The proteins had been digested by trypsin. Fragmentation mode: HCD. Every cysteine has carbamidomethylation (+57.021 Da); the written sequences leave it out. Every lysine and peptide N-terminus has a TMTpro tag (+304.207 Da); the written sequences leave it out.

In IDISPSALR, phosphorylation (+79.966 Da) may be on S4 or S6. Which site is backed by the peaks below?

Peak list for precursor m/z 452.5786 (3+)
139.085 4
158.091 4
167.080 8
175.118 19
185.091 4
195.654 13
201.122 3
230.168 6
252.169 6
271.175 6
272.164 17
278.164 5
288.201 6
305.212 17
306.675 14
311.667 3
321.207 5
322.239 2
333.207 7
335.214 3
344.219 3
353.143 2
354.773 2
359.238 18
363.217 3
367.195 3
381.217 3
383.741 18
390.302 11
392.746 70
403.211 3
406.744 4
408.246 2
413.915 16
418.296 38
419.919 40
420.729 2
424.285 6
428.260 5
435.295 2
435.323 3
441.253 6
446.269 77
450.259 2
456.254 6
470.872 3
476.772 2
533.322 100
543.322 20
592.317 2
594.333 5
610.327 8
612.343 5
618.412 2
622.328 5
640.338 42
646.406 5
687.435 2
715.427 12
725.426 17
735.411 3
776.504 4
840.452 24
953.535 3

The site is S4, and the peptide is written IDIS(+79.97)PSALR. On the basis of y(5)(2+) at 272.164, y(4) at 446.269 and y(5) at 543.322, the site that fits is S4, not S6.

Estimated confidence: 99%
Annotated peaks:
mz,ion
533.322,b(2)
446.269,y(4)
419.919,prec-H3PO4(3+)
418.296,b(1)
840.452,y(8)-H3PO4
543.322,y(5)
175.118,y(1)
359.238,y(3)
725.426,y(7)-H3PO4
305.212,tag ion
272.164,y(5)(2+)
306.675,y(6)-H3PO4(2+)
715.427,b(4)-H3PO4
390.302,a(1)
167.080,internal PS-H2O
271.175,y(2)-NH3
288.201,y(2)
646.406,b(3)
612.343,y(6)-H3PO4
428.260,y(4)-H2O
185.091,internal PS
158.091,y(1)-NH3
363.217,y(7)-H3PO4(2+)
618.412,a(3)
420.729,y(8)-H3PO4(2+)